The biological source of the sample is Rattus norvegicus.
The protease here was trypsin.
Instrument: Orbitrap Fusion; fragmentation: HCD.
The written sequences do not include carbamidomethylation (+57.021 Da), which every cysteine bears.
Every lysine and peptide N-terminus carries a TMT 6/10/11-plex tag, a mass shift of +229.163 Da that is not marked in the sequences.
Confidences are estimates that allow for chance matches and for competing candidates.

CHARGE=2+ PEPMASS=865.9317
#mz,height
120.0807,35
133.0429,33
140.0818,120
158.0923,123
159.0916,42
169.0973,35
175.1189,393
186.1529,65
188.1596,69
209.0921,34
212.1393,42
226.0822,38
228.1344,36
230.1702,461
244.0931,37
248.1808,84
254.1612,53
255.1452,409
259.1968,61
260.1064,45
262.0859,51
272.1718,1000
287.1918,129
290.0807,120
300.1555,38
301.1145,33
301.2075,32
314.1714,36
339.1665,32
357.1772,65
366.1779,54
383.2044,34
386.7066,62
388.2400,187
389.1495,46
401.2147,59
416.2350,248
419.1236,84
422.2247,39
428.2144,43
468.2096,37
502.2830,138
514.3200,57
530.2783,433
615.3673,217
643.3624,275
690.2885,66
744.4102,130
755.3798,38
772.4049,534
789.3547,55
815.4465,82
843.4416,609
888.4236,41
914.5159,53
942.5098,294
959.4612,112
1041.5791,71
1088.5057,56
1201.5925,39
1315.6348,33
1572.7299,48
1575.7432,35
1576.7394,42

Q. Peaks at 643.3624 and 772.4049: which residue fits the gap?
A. They sit 129.0425 apart, and that matches glutamate (E) (residue mass 129.0426).

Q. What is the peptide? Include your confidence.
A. GENLEAVVCEEPR
How sure: 99%

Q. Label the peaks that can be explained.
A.
| m/z | ion |
|---|---|
| 272.17 | y2 |
| 843.44 | b6 |
| 772.40 | b5 |
| 230.17 | cleaved tag |
| 530.28 | b3 |
| 255.15 | y2-17 |
| 175.12 | y1 |
| 942.51 | b7 |
| 643.36 | b4 |
| 416.24 | b2 |
| 615.37 | a4 |
| 388.24 | a2 |
| 502.28 | a3 |
| 744.41 | a5 |
| 287.19 | b1 |
| 158.09 | y1-17 |
| 290.08 | int(CE) |
| 959.46 | y8 |
| 419.12 | int(CEE) |
| 815.45 | a6 |
| 1041.58 | b8 |
| 690.29 | y5 |
| 357.18 | int(ENL) |
| 259.20 | a1 |
| 401.21 | y3 |
| 1088.51 | y9 |
| 789.35 | y6 |
| 914.52 | a7 |
| 254.16 | y2-18 |
| 262.09 | int(CE-28) |
| 389.15 | int(VCE) |
| 260.11 | int(VC) |
| 428.21 | int(NLEA) |
| 888.42 | y7 |
| 300.16 | int(EAV) |
| 755.38 | b5-17 |
| 226.08 | int(EN-18) |
| 244.09 | int(EN) |
| 314.17 | int(LEA) |
| 228.13 | int(NL) |
| 383.20 | y3-18 |
| 133.04 | imm. C(cam) |
| 1315.63 | y11 |
| 339.17 | int(ENL-18) |

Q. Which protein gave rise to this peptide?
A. CD99 antigen-like protein 2 (Cd99l2, Q8R1R5), residues 203 to 215 (shared; other genes: 1).

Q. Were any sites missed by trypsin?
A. No missed cleavages.

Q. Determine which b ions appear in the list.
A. b1, b2, b3, b4, b5, b6, b7 and b8.

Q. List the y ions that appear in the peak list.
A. y1, y2, y3, y5, y6, y7, y8, y9 and y11.